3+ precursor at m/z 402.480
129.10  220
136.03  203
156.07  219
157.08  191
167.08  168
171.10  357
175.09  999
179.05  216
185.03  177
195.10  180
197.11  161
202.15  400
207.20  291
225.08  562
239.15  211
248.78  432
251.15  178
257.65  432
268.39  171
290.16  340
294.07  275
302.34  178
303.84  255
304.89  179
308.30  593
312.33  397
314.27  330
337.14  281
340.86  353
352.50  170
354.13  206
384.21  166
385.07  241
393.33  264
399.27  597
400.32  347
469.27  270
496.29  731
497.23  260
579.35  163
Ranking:
1. SHS[+79.9663]HT[+79.9663]PSHR - about even
2. S[+79.9663]HSHT[+79.9663]PSHR - about even
Source protein: Serine/arginine repetitive matrix protein 2 (Srrm2, Q8BTI8)
Protein positions: 470-478
Species: Mus musculus
Precursor neutral mass: 1204.418 Da
Matched peaks for the leading candidate: 175.09 y1 +R | 312.33 y2 +H | 399.27 y3 +S | 496.29 y4 +P | 248.78 y4++ | 225.08 b2 +SH | 579.35 y5-H3PO4 | 290.16 y5-H3PO4++ | 497.23 y4 isotope

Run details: The material is from Mus musculus. The data come from Orbitrap Fusion Lumos. Fragment masses are of low resolution, good to about 0.5 m/z.